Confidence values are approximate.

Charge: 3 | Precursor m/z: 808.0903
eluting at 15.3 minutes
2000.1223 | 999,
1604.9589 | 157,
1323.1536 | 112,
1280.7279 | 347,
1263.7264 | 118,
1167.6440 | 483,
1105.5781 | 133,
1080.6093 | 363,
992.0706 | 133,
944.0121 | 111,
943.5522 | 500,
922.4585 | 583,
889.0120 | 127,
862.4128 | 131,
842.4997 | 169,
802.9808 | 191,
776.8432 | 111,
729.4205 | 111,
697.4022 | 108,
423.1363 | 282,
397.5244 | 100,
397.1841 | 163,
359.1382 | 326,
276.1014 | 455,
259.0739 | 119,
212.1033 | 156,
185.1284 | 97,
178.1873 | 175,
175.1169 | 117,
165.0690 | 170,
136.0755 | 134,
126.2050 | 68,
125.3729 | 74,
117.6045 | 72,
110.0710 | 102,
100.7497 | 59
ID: M(ox)QM(ox)PQGNPLLLSHTLQELLAR (confidence 0.99)
Mods: oxidation on M1 and oxidation on M3
Formula: C104H176N30O32S2
Explained intensity: 64%
Bond coverage: 10 of 20
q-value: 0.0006
Order not fixed by the main ion series: M1-Q2, P4-L9, Q16-A20
Fragment assignments: {"110.0710": "immonium H", "175.1169": "y1", "185.1284": "int. LA", "212.1033": "b2-CH4SO", "259.0739": "b2-NH3", "276.1014": "b2", "359.1382": "b3-CH4SO", "397.1841": "int. PQGN", "423.1363": "b3", "697.4022": "y12++", "729.4205": "y6", "842.4997": "y7", "943.5522": "y8", "1080.6093": "y9", "1167.6440": "y10", "1280.7279": "y11", "2000.1223": "y18"}

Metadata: The proteins were cleaved with trypsin. Data were collected on Orbitrap Fusion Lumos.